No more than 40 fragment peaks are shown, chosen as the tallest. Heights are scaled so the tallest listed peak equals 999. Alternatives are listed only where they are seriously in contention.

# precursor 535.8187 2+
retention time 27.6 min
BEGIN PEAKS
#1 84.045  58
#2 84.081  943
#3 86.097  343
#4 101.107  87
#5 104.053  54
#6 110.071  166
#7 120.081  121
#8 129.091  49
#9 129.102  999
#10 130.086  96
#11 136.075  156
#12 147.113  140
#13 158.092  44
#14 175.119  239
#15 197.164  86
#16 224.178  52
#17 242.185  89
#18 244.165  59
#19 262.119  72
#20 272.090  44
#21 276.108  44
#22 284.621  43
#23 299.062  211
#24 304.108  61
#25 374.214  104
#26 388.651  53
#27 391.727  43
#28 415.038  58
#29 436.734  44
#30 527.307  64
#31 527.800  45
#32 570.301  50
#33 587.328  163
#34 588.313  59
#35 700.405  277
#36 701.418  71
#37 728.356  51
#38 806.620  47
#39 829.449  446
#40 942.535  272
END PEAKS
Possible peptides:
1) KLELNVAQR (99%)
Elemental formula: C46H83N15O14
Error: -1.4 ppm
Bonds covered: 6 of 8
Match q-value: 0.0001
Observed mass: 1069.623 Da
Annotation:
BEGIN PEAKS
#1 84.045  58 <immonium E-18>
#2 84.081  943 <immonium K-17>
#3 86.097  343 <immonium L/I>
#4 101.107  87 <a1>
#5 104.053  54 <?>
#6 110.071  166 <?>
#7 120.081  121 <?>
#8 129.091  49 <?>
#9 129.102  999 <?>
#10 130.086  96 <?>
#11 136.075  156 <?>
#12 147.113  140 <?>
#13 158.092  44 <y1-17>
#14 175.119  239 <y1>
#15 197.164  86 <?>
#16 224.178  52 <b2-18>
#17 242.185  89 <b2>
#18 244.165  59 <?>
#19 262.119  72 <?>
#20 272.090  44 <?>
#21 276.108  44 <?>
#22 284.621  43 <?>
#23 299.062  211 <?>
#24 304.108  61 <?>
#25 374.214  104 <y3>
#26 388.651  53 <?>
#27 391.727  43 <?>
#28 415.038  58 <?>
#29 436.734  44 <?>
#30 527.307  64 <parent-17^2+>
#31 527.800  45 <?>
#32 570.301  50 <y5-17>
#33 587.328  163 <y5>
#34 588.313  59 <?>
#35 700.405  277 <y6>
#36 701.418  71 <?>
#37 728.356  51 <?>
#38 806.620  47 <?>
#39 829.449  446 <y7>
#40 942.535  272 <y8>
END PEAKS

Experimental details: Origin (species): Maribacter sp. MAR_2009_72. Conditions of this sample: strain: MAR_2009_72 (DSM 29384); material: cells; medium: HaHa_100V with 0.3 g/L casamino acids; treatment: galactose; dose: 2 g/L; time: harvest at OD600 0.25. Peptides were produced with trypsin as the protease. Instrument: Q Exactive HF, HCD.